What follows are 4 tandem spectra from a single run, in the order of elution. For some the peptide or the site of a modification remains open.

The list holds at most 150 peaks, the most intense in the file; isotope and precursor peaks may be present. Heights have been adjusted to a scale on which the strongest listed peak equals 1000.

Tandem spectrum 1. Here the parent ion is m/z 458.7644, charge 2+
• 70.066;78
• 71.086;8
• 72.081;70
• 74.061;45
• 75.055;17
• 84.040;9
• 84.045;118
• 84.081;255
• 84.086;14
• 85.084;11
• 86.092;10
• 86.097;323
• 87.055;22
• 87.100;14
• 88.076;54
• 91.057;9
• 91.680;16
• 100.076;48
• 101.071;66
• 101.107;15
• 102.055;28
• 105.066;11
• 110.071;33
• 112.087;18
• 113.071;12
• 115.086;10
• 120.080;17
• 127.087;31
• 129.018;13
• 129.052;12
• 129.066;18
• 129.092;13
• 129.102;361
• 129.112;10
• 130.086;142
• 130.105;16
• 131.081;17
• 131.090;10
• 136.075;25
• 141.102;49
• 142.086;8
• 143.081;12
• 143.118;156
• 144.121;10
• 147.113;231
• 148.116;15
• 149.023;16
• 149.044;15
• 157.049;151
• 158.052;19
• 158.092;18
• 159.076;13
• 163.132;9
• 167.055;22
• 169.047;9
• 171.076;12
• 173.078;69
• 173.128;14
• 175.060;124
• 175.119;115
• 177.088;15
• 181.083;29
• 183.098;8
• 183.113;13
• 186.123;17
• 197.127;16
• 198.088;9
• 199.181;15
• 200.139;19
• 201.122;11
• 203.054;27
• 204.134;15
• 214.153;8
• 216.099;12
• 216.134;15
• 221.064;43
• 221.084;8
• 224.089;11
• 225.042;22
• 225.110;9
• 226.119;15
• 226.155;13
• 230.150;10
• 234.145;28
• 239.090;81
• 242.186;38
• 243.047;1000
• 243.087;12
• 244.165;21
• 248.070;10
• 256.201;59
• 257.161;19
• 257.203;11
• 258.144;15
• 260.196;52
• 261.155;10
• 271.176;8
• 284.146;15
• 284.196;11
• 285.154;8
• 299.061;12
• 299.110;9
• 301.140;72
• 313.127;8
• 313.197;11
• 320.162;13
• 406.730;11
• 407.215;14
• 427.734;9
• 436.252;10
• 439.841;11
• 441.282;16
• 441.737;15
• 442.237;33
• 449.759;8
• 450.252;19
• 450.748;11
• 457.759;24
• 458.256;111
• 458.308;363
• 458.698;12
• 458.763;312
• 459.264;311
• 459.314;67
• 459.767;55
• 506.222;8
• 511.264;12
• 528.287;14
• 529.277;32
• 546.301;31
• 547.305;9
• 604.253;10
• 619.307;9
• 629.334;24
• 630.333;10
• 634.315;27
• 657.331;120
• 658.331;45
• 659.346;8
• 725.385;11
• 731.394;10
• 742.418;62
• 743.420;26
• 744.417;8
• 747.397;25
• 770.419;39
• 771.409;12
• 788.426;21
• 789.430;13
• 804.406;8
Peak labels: 147.113 [y1 +K] | 260.196 [y2 +L] | 788.426 [y6] | 657.331 [b5] | 770.419 [b6 +L] | 129.102 [y1-H2O] | 130.086 [y1-NH3] | 242.186 [y2-H2O] | 320.162 [b5-H2O++] | 101.107 [a1] | 629.334 [a5] | 742.418 [a6] | 449.759 [p-H2O++] | 450.252 [p-NH3++] | 458.763 [p++] | 84.045 [immonium E-H2O] | 84.081 [immonium K-NH3] | 86.097 [immonium L/I] | 87.055 [immonium N] | 102.055 [immonium E] | 112.087 [immonium R-NH3] | 129.112 [immonium R] | 85.084 [immonium K-NH3 M+1] | 87.100 [immonium L/I M+1] | 130.105 [y1-H2O M+1] | 131.090 [y1-NH3 M+1] | 148.116 [y1 M+1] | 459.264 [p++ M+1] | 459.767 [p++ M+2] | 630.333 [a5 M+1] | 658.331 [b5 M+1] | 743.420 [a6 M+1] | 744.417 [a6 M+2] | 789.430 [y6 M+1]
Call: KREENLK
Confidence: 0.40

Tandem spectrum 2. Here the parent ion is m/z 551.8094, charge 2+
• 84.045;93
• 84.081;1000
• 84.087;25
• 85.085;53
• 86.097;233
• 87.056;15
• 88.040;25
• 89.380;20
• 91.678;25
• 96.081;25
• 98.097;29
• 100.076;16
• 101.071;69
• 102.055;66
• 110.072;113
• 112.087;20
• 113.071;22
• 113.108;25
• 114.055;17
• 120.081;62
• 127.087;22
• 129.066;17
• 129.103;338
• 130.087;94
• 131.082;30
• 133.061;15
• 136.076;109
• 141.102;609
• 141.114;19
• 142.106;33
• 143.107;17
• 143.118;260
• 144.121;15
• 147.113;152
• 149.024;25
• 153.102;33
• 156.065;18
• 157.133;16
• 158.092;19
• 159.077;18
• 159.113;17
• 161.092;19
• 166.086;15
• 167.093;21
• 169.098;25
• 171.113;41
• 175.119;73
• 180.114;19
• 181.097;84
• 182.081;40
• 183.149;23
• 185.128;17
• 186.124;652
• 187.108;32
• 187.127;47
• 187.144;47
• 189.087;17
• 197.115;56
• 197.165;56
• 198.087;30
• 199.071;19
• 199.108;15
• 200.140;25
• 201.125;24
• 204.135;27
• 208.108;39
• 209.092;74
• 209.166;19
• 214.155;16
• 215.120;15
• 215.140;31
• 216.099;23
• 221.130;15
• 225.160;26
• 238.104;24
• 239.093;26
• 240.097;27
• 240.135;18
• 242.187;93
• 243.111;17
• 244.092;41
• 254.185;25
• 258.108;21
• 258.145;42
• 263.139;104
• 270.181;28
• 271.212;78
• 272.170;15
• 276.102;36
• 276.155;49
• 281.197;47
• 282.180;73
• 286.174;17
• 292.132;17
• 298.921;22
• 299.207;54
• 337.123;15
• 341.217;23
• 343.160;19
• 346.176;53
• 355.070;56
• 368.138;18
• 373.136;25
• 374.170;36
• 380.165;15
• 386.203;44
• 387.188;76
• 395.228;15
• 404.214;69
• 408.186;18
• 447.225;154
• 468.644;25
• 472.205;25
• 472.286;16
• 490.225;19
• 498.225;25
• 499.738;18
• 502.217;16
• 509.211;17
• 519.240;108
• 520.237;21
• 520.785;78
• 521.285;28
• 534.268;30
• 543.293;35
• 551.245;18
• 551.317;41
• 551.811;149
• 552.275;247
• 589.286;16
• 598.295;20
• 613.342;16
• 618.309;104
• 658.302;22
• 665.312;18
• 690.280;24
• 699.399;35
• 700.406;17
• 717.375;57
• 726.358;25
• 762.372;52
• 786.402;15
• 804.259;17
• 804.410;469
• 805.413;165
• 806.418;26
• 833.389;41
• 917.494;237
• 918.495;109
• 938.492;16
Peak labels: 147.113 [y1 +K] | 276.155 [y2 +E] | 404.214 [y3 +Q] | 519.240 [y4 +D] | 618.309 [y5 +V] | 717.375 [y6 +V] | 804.410 [y7 +S] | 917.494 [y8 +L] | 186.124 [b1 +(cam)-K] | 299.207 [b2 +L] | 699.399 [b6] | 129.103 [y1-H2O] | 130.087 [y1-NH3] | 258.145 [y2-H2O] | 386.203 [y3-H2O] | 387.188 [y3-NH3] | 502.217 [y4-NH3] | 786.402 [y7-H2O] | 281.197 [b2-H2O] | 282.180 [b2-NH3] | 938.492 [b8-H2O] | 271.212 [a2] | 543.293 [p-NH3++] | 551.811 [p++] | 286.174 [int. SVV] | 343.160 [int. VDQ] | 373.136 [int. DQE] | 472.205 [int. VDQE] | 84.045 [immonium E-H2O] | 84.081 [immonium K-NH3] | 86.097 [immonium L/I] | 88.040 [immonium D] | 101.071 [immonium Q] | 102.055 [immonium E] | 85.085 [immonium K-NH3 M+1] | 187.127 [b1 M+1] | 700.406 [b6 M+1] | 805.413 [y7 M+1] | 806.418 [y7 M+2] | 918.495 [y8 M+1]
Call: (cam)-KLSVVDQEK
Confidence: 0.85
Other contenders: K(cam)LSVVDQEK (0.05)
Modifications: carbamidomethylation on the N-terminus; Explained intensity: 53%

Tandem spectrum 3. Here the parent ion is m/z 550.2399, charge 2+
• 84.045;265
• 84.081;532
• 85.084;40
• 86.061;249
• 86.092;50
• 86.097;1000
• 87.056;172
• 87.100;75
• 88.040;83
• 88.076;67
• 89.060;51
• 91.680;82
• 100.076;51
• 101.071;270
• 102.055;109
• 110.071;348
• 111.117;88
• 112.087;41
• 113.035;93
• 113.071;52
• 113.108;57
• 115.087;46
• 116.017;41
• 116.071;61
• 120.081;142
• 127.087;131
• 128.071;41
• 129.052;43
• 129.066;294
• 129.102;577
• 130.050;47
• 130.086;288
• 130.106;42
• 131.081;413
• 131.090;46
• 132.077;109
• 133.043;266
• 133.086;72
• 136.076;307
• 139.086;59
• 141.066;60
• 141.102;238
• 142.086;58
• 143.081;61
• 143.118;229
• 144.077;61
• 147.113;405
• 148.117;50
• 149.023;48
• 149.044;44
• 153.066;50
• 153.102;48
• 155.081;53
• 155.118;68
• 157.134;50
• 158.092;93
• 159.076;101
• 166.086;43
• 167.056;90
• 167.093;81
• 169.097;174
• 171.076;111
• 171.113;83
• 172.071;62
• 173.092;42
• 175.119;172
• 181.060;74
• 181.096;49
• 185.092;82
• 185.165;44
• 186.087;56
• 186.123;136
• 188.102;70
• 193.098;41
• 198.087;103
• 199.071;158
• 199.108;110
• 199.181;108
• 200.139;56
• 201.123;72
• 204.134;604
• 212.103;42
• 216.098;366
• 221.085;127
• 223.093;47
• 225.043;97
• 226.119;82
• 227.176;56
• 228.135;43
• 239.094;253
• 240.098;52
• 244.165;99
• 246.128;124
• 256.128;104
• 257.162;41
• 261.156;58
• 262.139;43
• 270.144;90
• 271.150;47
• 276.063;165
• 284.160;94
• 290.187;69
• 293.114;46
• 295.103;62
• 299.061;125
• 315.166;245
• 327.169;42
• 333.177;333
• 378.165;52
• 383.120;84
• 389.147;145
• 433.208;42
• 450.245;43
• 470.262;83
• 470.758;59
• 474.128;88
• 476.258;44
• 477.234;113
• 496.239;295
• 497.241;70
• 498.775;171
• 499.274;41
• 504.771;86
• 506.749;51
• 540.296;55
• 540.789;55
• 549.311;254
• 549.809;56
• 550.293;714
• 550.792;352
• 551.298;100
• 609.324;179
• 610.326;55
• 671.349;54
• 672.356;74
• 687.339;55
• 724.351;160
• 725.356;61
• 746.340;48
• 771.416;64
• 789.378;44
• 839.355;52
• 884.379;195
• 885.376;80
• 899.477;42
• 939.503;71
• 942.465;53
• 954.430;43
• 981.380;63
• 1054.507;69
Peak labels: 147.113 [y1 +K] | 333.177 [y2 +E(cam)] | 496.239 [y3 +Y] | 609.324 [y4 +L] | 724.351 [y5 +D] | 884.379 [y6 +C(cam)] | 216.098 [b2 +TN] | 129.102 [y1-H2O] | 130.086 [y1-NH3] | 315.166 [y2-H2O] | 198.087 [b2-H2O] | 199.071 [b2-NH3] | 474.128 [b4-NH3] | 188.102 [a2] | 389.147 [int. C(cam)DL] | 84.081 [immonium K-NH3] | 86.097 [immonium L/I] | 87.056 [immonium N] | 88.040 [immonium D] | 133.043 [immonium C(cam)] | 136.076 [immonium Y] | 85.084 [immonium K-NH3 M+1] | 87.100 [immonium L/I M+1] | 130.106 [y1-H2O M+1] | 131.090 [y1-NH3 M+1] | 148.117 [y1 M+1] | 497.241 [y3 M+1] | 610.326 [y4 M+1] | 725.356 [y5 M+1] | 885.376 [y6 M+1]
Call: TNC(cam)DLYE(cam)K
Confidence: 0.75

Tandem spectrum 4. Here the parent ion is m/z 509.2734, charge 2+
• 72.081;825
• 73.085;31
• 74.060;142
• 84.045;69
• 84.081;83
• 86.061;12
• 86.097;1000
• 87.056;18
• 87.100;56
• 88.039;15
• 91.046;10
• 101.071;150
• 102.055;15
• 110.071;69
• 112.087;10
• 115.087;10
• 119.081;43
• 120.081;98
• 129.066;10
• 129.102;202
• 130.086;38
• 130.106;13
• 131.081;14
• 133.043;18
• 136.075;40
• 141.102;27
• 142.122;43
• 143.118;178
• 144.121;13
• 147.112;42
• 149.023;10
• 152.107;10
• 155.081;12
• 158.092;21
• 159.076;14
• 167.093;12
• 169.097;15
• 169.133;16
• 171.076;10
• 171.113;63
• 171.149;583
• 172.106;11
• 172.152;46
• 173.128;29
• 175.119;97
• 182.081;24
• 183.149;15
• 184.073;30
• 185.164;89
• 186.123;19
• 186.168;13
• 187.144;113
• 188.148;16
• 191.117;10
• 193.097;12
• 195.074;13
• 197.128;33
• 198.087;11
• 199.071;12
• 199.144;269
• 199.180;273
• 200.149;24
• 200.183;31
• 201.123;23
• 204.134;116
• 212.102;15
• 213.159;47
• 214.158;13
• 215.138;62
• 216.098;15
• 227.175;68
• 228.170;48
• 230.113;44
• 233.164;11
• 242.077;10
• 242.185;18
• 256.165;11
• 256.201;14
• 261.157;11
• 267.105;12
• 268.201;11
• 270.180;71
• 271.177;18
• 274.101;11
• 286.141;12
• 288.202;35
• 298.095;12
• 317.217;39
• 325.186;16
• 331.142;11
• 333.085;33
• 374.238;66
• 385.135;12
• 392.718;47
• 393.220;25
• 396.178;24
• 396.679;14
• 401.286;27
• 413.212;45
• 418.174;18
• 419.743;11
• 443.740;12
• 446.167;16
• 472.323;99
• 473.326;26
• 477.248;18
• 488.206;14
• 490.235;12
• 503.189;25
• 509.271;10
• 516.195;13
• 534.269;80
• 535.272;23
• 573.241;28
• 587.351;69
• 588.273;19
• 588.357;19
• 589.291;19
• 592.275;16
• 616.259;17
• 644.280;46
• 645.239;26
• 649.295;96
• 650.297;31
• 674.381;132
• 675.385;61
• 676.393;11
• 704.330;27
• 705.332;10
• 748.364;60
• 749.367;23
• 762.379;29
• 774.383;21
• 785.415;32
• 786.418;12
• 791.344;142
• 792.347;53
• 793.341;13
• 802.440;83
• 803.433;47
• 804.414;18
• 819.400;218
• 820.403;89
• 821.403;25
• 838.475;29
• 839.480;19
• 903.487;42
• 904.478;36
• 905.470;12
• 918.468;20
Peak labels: 147.112 [y1 +K] | 317.217 [y3 +GI] | 477.248 [y4 +C(cam)] | 649.295 [y5 +D(cam)] | 748.364 [y6 +V] | 819.400 [y7 +A] | 918.468 [y8 +V] | 199.144 [b2 +VV] | 270.180 [b3 +A] | 129.102 [y1-H2O] | 130.086 [y1-NH3] | 171.149 [a2] | 242.185 [a3] | 509.271 [p++] | 143.118 [int. VA-CO] | 171.113 [int. VA] | 331.142 [int. C(cam)GI] | 333.085 [int. D(cam)C(cam)] | 503.189 [int. AVD(cam)C(cam)] | 72.081 [immonium V] | 84.081 [immonium K-NH3] | 86.097 [immonium L/I] | 133.043 [immonium C(cam)] | 73.085 [immonium V M+1] | 87.100 [immonium L/I M+1] | 130.106 [y1-H2O M+1] | 144.121 [int. VA-CO M+1] | 172.152 [a2 M+1] | 200.149 [b2 M+1] | 650.297 [y5 M+1] | 749.367 [y6 M+1] | 820.403 [y7 M+1] | 821.403 [y7 M+2]
Call: VVAVD(cam)C(cam)GIK
Confidence: 0.40

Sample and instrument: Sample details: material: liver. The digest was prepared with trypsin. Precursor fragmentation: HCD.